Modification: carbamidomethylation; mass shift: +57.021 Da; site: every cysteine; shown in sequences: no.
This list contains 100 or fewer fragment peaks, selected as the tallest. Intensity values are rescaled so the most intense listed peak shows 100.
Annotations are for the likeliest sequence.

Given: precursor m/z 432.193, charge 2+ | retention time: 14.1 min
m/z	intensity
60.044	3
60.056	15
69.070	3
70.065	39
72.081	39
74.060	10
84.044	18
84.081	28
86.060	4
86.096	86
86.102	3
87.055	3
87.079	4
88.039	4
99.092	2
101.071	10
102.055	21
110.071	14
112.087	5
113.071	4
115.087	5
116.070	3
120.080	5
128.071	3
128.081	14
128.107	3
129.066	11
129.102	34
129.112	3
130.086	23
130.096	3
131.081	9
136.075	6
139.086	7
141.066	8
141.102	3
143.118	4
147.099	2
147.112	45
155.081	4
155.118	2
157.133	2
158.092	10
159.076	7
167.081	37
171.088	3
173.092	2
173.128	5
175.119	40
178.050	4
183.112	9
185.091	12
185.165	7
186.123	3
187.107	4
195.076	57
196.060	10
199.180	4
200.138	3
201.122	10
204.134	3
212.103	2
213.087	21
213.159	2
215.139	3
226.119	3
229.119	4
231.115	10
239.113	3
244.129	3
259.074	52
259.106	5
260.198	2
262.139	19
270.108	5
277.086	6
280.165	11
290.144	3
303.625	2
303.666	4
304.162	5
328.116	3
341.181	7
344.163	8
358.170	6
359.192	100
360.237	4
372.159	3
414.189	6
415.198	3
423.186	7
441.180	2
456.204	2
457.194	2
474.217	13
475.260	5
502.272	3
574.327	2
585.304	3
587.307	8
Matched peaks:
70.07: immonium P
84.04: immonium E-H2O
84.08: immonium K-NH3
86.10: immonium L/I
88.04: immonium D
102.06: a1
129.10: y1-H2O
130.09: y1-NH3
147.11: y1
213.09: b2-CH4SO
244.13: y2-H2O
259.07: b2-H2O
262.14: y2
277.09: b2
328.12: DPD internal
341.18: y3-H2O
359.19: y3
372.16: b3-H2O
423.19: prec-H2O 2+
456.20: y4-H2O
457.19: y4-NH3
474.22: y4
587.31: y5
Candidate: EM(ox)IDPDK, 0.99
Modified residues: oxidation on M2 | Molecular formula: C35H58N8O15S | Theoretical neutral mass: 862.3742 Da | Share of listed intensity explained: 50% | Bond coverage: 5 of 6 | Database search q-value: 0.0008 | From protein: Zinc finger protein 346 (ZNF346, Q9UL40) | Location: 179-185 | Measured neutral mass: 862.371 Da | Order not fixed by the main ion series: E1-M2

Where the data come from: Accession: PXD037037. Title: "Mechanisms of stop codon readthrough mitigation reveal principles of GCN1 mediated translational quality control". The study's record names Caenorhabditis elegans and Homo sapiens. The protein sample was treated with trypsin for digestion. MS2 spectra: HCD, acquired on Q Exactive HF.